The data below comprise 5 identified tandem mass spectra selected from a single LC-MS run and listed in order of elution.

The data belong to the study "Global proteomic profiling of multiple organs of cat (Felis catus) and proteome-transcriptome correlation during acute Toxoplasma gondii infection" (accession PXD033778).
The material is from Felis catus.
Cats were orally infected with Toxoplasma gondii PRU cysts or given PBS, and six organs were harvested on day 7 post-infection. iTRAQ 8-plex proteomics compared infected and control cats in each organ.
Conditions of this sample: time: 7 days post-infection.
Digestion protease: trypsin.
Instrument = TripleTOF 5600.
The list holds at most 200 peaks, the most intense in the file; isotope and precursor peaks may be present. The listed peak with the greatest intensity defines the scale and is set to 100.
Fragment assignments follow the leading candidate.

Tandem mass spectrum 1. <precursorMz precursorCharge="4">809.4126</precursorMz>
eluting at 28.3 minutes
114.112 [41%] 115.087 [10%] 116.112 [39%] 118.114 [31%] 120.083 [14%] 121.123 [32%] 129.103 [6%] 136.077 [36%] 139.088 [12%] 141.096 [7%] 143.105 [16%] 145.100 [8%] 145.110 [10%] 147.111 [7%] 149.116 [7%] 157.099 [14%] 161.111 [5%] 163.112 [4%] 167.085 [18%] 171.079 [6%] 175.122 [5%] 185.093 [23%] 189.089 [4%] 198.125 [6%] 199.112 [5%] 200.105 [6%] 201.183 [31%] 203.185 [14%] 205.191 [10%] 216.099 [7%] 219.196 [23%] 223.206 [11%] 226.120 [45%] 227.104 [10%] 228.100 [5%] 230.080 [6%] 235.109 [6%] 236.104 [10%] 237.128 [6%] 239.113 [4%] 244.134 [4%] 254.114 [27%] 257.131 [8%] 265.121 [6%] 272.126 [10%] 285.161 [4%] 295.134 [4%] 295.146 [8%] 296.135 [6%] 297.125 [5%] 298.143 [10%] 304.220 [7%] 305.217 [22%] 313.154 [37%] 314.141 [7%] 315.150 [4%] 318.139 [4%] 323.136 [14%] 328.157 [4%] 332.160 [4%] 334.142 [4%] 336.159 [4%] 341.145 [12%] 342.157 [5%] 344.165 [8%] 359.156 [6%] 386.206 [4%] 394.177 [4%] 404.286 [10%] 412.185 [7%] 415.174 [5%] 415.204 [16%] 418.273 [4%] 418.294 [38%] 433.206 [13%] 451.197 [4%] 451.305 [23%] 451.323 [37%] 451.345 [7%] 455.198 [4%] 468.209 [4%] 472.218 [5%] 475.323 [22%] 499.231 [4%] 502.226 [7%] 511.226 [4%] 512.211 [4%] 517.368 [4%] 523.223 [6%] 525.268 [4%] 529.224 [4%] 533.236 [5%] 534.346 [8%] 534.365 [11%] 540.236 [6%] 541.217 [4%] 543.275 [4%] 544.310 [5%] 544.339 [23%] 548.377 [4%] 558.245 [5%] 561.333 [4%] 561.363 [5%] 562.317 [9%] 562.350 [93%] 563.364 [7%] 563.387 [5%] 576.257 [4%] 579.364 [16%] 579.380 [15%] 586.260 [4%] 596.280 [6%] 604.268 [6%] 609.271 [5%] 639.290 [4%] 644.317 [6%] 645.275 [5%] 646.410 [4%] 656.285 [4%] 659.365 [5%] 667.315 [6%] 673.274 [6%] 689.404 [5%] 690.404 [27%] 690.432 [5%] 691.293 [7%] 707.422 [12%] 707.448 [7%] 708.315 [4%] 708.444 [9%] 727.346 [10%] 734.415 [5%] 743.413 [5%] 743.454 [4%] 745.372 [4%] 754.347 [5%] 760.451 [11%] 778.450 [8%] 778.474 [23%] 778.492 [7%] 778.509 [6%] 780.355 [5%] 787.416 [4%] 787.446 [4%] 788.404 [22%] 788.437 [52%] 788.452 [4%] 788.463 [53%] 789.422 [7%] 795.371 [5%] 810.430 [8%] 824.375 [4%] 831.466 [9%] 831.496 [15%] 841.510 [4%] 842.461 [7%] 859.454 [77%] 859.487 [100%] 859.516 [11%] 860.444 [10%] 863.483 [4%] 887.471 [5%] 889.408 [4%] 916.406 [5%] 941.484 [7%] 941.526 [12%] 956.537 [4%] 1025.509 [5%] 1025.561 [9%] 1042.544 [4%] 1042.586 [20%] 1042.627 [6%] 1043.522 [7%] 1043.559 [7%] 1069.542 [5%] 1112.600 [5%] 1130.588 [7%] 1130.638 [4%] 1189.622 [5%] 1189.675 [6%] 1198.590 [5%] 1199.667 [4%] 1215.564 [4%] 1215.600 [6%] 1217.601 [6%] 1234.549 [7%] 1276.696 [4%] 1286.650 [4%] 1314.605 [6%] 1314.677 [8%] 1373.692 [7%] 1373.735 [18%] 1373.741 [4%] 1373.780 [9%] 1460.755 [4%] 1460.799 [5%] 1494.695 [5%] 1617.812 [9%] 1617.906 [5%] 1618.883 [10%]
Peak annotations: 859.49 [b6+], 562.35 [b3+], 788.44 [b5+], 114.11 [reporter], 116.11 [reporter], 418.29 [b1+], 313.15 [SPQ internal], 451.32 [y1+], 136.08 [Y immonium], 118.11 [reporter], 690.40 [y3-NH3+], 254.11 [PSS-H2O internal], 778.47 [y4+], 544.34 [b3-H2O+], 475.32 [b2+], 1042.59 [y6+], 1373.74 [y9+], 579.38 [y2+], 433.21 [PSFT internal], 941.53 [y5+], 760.45 [a5+], 272.13 [PSS internal], 298.14 [PEA internal], 1025.56 [b8-H2O+], 534.35 [a3+], 412.19 [FTY internal], 1130.59 [b9+], 1043.56 [b8+], 707.45 [y3+], 1189.68 [y7+], 359.16 [PSSS internal], 1215.60 [y21-NH3++], 561.36 [y2-H2O+], 1112.60 [b9-H2O+], 394.18 [FTY-H2O internal], 1276.70 [y8+], 1460.76 [y10+], 956.54 [b7+], 1286.65 [b11-H2O+], 332.16 [PSF internal]
Peptide matches:
  [iTRAQ8plex]-LGSPEAPSSSSTGSPQSPSFTYAQQK[iTRAQ8plex] (prob. 99%)
PTMs: an iTRAQ 8-plex tag on the N-terminus and an iTRAQ 8-plex tag on K26
Intensity explained: 39%
Bonds covered: 18 of 25
Protein: Zyxin (ZYX, A0ABI7YCF8)
Protein positions: 636-661

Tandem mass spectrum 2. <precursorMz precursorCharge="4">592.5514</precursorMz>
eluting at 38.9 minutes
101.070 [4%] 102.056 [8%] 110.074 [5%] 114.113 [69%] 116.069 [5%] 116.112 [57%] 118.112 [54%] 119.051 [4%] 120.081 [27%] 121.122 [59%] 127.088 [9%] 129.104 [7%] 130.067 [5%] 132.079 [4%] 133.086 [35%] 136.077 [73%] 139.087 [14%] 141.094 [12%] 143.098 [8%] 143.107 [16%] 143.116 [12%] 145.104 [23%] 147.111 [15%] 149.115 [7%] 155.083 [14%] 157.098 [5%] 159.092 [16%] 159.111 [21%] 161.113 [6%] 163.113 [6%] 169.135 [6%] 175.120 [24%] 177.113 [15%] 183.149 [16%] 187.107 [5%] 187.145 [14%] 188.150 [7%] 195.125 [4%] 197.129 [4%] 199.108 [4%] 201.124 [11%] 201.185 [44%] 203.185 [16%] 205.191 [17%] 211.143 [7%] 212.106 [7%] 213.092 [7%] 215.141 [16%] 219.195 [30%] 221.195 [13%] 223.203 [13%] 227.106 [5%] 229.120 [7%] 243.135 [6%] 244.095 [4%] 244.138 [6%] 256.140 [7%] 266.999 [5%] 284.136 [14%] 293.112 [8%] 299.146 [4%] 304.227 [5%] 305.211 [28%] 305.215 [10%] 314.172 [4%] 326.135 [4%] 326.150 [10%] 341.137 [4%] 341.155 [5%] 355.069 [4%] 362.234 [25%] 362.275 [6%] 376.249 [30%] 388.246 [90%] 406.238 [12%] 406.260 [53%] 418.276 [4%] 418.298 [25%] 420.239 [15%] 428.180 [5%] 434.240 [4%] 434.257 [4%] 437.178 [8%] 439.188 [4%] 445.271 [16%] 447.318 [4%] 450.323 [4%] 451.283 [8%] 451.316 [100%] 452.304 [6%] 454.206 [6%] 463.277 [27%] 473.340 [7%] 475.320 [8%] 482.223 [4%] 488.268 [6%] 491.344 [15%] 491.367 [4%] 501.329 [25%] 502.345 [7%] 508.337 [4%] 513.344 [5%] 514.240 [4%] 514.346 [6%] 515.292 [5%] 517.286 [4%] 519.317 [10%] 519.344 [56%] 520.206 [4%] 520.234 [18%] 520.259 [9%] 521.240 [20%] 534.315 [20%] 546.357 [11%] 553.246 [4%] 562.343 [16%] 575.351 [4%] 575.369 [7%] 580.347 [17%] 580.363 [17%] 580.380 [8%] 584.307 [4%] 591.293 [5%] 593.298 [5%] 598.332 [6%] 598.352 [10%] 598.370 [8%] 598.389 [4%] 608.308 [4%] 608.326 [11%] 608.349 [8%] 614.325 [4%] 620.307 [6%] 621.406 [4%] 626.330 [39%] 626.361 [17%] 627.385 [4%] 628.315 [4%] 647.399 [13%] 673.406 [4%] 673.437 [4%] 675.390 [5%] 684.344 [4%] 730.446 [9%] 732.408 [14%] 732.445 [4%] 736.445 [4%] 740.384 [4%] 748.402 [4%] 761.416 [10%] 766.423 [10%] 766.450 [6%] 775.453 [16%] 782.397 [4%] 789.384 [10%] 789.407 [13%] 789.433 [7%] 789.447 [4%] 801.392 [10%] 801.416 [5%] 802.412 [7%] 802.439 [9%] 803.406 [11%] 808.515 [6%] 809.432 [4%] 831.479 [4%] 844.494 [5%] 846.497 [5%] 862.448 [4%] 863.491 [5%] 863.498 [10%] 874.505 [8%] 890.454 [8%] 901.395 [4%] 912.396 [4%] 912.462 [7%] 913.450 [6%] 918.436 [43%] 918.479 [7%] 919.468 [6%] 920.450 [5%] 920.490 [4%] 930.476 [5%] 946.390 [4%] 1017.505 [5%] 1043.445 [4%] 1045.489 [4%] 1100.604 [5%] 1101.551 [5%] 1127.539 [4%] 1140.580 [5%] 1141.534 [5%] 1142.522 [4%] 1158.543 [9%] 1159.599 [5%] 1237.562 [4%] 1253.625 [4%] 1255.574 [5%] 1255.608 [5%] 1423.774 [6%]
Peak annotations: 451.32 [y1+], 136.08 [Y immonium], 114.11 [reporter], 121.12 [reporter], 116.11 [reporter], 118.11 [reporter], 918.44 [b5+], 376.25 [b1+], 305.21 [tag ion], 463.28 [b2+], 580.36 [y2+], 159.09 [W immonium], 562.34 [y2-H2O+], 445.27 [b2-H2O+], 789.41 [b4+], 608.33 [b3-H2O+], 598.35 [a3+], 863.50 [y4+], 761.42 [a4+], 890.45 [a5+], 102.06 [E immonium], 766.45 [y3+]
Peptide matches:
  [iTRAQ8plex]-ASYYEISVDDGPWEK[iTRAQ8plex] (prob. 99%)
PTMs: an iTRAQ 8-plex tag on the N-terminus and an iTRAQ 8-plex tag on K15
Intensity explained: 29%
Bonds covered: 8 of 14
Protein: NAD kinase 2, mitochondrial (NADK2, A0ABI7YD83)
Protein positions: 310-324

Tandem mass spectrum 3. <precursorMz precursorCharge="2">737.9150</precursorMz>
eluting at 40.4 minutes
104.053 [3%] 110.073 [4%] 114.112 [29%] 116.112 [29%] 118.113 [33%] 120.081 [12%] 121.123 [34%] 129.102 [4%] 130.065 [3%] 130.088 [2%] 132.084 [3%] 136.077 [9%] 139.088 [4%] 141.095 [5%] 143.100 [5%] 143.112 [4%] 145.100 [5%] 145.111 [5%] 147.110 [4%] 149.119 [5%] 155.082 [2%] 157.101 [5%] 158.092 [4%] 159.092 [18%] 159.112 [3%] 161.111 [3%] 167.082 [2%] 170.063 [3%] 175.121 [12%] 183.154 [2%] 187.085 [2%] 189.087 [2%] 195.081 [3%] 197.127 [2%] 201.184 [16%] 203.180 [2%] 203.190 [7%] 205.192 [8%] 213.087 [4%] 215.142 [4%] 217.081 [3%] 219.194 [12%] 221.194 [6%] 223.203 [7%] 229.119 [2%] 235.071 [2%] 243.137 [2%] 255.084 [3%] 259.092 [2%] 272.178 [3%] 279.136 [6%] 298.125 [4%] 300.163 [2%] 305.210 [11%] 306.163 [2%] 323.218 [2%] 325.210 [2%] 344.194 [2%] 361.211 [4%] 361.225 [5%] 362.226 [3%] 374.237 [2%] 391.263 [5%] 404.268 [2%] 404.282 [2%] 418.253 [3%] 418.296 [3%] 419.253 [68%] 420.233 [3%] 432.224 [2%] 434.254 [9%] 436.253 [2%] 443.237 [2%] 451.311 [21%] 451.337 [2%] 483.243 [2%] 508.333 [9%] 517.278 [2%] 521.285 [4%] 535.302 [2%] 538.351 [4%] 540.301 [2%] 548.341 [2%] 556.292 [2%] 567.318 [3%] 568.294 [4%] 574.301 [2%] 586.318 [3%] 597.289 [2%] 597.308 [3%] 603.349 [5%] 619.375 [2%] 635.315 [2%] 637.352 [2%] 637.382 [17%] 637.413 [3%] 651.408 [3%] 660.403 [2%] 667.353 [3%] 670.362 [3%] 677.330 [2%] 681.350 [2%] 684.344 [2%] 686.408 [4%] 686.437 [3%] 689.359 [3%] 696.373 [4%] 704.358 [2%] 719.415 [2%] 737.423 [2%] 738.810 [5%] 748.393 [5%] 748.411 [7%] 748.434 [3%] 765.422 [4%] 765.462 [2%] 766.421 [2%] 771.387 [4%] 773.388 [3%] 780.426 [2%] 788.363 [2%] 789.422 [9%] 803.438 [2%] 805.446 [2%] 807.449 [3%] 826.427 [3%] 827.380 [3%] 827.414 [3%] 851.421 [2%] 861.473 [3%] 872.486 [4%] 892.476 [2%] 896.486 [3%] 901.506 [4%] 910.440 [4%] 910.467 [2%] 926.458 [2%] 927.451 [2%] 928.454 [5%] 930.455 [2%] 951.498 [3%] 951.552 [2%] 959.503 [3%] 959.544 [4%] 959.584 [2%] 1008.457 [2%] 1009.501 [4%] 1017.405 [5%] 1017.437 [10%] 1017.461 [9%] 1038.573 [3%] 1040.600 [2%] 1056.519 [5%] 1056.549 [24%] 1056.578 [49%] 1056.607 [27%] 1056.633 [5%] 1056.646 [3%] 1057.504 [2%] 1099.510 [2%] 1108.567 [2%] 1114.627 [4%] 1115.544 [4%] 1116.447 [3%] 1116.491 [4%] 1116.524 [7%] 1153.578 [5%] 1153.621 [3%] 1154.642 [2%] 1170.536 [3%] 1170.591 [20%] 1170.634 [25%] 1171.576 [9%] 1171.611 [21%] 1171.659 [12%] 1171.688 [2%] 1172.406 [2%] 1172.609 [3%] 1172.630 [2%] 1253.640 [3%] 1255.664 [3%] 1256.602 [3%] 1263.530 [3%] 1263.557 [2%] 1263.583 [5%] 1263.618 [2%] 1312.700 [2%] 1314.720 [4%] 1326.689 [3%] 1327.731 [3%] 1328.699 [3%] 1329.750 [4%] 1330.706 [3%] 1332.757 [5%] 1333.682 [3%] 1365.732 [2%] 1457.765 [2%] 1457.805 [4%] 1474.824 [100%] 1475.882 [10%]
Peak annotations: 1474.82 [p+], 419.25 [b1+], 1056.58 [y9+], 118.11 [reporter], 114.11 [reporter], 116.11 [reporter], 159.09 [W immonium], 175.12 [y1+], 305.21 [tag ion], 789.42 [y6+], 391.26 [a1+], 361.23 [y3+], 603.35 [y5+], 959.54 [y8+], 158.09 [y1-NH3+], 686.41 [b4+], 872.49 [b5+], 696.37 [PGLWLE internal], 1114.63 [b7+], 1038.57 [y9-H2O+], 586.32 [y5-NH3+], 344.19 [y3-NH3+], 556.29 [b3-NH3+], 443.24 [y7-NH3++]
Peptide matches:
  [iTRAQ8plex]-NPGLWLESVR (prob. 99%)
PTMs: an iTRAQ 8-plex tag on the N-terminus
Intensity explained: 34%
Bonds covered: 6 of 9
Protein: Pre-mRNA-processing factor 6 (PRPF6, A0ABI7WRX2)
Protein positions: 776-785
Looks chimeric with: [iTRAQ8plex]-EYSSMDVFWQEGK[iTRAQ8plex] [z=3] - 637.38 [y3+], 771.39 [b4+], 1116.52 [b7+], 1263.58 [b8+]

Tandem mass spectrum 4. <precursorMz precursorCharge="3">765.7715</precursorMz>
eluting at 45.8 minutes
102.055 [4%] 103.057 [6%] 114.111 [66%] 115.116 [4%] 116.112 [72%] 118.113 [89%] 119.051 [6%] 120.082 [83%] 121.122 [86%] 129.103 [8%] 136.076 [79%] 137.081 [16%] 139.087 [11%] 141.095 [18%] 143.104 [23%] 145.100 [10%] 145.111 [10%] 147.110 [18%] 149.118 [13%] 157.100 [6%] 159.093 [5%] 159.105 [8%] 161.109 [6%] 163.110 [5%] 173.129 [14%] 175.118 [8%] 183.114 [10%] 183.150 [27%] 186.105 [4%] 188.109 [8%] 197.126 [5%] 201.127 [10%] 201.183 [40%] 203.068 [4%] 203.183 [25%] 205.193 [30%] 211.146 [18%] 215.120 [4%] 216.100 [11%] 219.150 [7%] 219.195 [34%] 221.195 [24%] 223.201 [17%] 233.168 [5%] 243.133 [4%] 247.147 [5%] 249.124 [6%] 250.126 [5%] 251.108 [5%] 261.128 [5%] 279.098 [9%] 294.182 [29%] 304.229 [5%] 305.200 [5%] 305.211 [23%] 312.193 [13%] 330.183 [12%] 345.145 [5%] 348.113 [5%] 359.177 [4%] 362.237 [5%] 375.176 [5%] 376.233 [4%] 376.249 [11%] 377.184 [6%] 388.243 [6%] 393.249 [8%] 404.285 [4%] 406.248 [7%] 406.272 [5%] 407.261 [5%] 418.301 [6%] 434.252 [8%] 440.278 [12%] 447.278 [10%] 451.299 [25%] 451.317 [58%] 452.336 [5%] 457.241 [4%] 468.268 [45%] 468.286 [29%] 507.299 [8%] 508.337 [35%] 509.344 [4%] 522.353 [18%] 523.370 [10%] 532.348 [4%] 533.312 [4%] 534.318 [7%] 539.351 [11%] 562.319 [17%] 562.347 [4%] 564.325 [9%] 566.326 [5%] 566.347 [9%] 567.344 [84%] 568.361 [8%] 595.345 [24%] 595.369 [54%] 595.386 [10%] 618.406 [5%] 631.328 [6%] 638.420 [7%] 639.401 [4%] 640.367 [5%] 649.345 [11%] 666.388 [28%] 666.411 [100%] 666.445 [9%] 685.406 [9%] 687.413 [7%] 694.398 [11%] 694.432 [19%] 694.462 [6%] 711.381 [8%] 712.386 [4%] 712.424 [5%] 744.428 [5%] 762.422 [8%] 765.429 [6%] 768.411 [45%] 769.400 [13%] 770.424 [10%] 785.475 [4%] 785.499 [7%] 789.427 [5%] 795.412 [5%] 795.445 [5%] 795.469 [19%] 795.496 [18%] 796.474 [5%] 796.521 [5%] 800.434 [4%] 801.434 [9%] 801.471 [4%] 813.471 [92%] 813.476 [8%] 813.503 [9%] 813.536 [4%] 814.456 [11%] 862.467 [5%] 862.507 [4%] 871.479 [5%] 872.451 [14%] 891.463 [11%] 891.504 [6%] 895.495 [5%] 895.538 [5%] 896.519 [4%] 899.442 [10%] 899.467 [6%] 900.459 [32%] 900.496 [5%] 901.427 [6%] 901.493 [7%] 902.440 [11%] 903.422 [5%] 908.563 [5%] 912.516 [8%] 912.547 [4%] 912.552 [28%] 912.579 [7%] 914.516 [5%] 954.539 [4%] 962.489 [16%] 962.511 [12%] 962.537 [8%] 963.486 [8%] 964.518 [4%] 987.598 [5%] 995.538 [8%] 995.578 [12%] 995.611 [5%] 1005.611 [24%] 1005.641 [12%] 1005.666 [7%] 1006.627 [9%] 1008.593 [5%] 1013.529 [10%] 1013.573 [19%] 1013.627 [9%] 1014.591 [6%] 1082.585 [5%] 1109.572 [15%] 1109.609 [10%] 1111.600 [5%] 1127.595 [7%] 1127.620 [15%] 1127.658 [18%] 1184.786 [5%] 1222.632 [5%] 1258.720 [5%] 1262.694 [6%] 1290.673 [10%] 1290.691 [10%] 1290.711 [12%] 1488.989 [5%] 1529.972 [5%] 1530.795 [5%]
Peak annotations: 666.41 [b3+], 118.11 [reporter], 121.12 [reporter], 567.34 [b2+], 136.08 [Y immonium], 116.11 [reporter], 114.11 [reporter], 451.32 [y1+], 595.37 [y3+], 468.27 [b1+], 508.34 [y2+], 294.18 [PLT-H2O internal], 912.55 [b5+], 1005.61 [y7+], 305.21 [tag ion], 694.43 [y4+], 795.47 [b4-H2O+], 1127.66 [b7+], 795.50 [y5+], 137.08 [Y immonium 13C], 312.19 [PLT internal], 440.28 [a1+], 1290.71 [b8+], 995.58 [b6-H2O+], 539.35 [a2+], 1109.61 [b7-H2O+], 813.48 [b4+], 638.42 [a3+], 908.56 [y6+], 796.47 [b4-H2O+ 13C], 987.60 [y7-H2O+], 914.52 [y14++], 509.34 [y2+ 13C], 115.12 [reporter]
Peptide matches:
  [iTRAQ8plex]-YVVFVTNYPLTVSGK[iTRAQ8plex] (prob. 99%)
PTMs: an iTRAQ 8-plex tag on the N-terminus and an iTRAQ 8-plex tag on K15
Intensity explained: 39%
Bonds covered: 13 of 14
Protein: Medium-chain acyl-CoA ligase ACSF2, mitochondrial (ACSF2, A0ABI8ADC0)
Protein positions: 557-571

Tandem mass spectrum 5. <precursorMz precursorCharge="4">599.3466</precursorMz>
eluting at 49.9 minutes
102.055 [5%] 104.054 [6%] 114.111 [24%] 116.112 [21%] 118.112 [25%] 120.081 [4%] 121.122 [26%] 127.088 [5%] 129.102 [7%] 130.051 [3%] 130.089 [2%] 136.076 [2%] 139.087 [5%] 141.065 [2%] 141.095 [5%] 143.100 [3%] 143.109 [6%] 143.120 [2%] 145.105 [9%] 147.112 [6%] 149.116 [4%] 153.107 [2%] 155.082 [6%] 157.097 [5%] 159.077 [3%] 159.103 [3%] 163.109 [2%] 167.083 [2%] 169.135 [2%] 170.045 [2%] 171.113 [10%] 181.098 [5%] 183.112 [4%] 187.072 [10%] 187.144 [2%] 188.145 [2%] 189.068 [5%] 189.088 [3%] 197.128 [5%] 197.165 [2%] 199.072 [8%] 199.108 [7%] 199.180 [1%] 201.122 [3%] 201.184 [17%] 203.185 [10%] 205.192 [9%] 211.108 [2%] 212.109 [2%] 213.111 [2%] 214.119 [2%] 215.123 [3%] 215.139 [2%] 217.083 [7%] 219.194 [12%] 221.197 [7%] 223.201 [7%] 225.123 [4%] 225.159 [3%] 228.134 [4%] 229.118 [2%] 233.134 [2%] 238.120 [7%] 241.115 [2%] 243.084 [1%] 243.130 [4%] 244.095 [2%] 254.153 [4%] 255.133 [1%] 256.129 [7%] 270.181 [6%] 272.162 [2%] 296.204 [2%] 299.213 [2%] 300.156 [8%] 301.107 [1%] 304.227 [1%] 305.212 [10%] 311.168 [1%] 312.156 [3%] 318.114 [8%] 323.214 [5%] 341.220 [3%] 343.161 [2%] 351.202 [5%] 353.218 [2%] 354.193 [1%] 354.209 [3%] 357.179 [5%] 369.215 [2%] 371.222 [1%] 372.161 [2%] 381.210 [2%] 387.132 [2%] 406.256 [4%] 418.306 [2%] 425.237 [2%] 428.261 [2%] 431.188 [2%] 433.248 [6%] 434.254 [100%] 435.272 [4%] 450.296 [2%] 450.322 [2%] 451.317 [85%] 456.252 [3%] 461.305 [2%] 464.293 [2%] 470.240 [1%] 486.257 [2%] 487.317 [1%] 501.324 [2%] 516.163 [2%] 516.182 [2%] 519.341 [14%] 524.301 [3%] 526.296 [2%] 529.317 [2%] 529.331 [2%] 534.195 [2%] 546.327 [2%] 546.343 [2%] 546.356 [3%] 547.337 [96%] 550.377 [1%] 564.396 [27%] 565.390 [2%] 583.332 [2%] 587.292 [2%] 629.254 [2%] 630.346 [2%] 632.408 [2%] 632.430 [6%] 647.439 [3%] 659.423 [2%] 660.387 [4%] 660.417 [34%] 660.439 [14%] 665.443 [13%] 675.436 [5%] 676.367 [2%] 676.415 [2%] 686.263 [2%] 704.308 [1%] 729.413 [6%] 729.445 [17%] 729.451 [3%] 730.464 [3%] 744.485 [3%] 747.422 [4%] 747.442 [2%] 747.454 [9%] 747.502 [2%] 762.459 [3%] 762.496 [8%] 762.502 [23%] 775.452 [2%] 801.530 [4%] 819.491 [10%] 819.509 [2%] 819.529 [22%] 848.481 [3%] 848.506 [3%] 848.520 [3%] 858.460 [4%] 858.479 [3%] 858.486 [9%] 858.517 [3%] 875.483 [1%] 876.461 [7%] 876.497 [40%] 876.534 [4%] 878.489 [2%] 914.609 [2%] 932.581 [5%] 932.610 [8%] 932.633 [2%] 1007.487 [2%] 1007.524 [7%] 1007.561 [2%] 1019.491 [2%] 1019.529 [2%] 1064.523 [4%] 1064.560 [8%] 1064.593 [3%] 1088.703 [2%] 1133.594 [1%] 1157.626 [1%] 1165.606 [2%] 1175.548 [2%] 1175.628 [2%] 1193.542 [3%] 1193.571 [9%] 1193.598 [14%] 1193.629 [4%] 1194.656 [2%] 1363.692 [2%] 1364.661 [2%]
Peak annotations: 434.25 [b1+], 547.34 [b2+], 451.32 [y1+], 876.50 [b5+], 660.42 [b3+], 564.40 [y2+], 121.12 [reporter], 118.11 [reporter], 114.11 [reporter], 762.50 [y4+], 819.53 [y5+], 116.11 [reporter], 729.45 [b4-H2O+], 1193.60 [b8+], 519.34 [a2+], 665.44 [y3+], 187.07 [GE internal], 305.21 [tag ion], 171.11 [LG internal], 858.49 [b5-H2O+], 747.45 [b4+], 318.11 [EMG internal], 1064.56 [b7+], 300.16 [GEL internal], 932.61 [y6+], 199.07 [SE-H2O internal], 238.12 [GPT-H2O internal], 129.10 [GV-CO internal], 256.13 [GPT internal], 1007.52 [b6+], 199.11 [PT internal], 217.08 [SE internal], 155.08 [GP internal], 104.05 [M immonium], 632.43 [a3+], 270.18 [LGV internal], 157.10 [GV internal], 181.10 [PT-H2O internal], 102.06 [E immonium], 127.09 [GP-CO internal], 197.13 [TI-H2O internal], 189.07 [MG internal], 357.18 [GELG internal], 183.11 [IS-H2O internal], 406.26 [a1+], 201.12 [IS internal], 647.44 [y3-H2O+], 189.09 [SE-CO internal], 744.49 [y4-H2O+], 848.51 [a5+], 159.08 [GE-CO internal], 1088.70 [y8+], 215.14 [TI internal], 187.14 [TI-CO internal], 529.33 [b2-H2O+], 369.22 [LGPT internal], 914.61 [y6-H2O+], 1363.69 [b10+], 1165.61 [a8+]
Peptide matches:
  [iTRAQ8plex]-EIISEMGELGVLGPTIK[iTRAQ8plex] (prob. 99%)
PTMs: an iTRAQ 8-plex tag on the N-terminus and an iTRAQ 8-plex tag on K17
Intensity explained: 65%
Bonds covered: 16 of 16
Protein: Glutaryl-CoA dehydrogenase, mitochondrial (GCDH, A0ABI8ARR6)
Protein positions: 95-111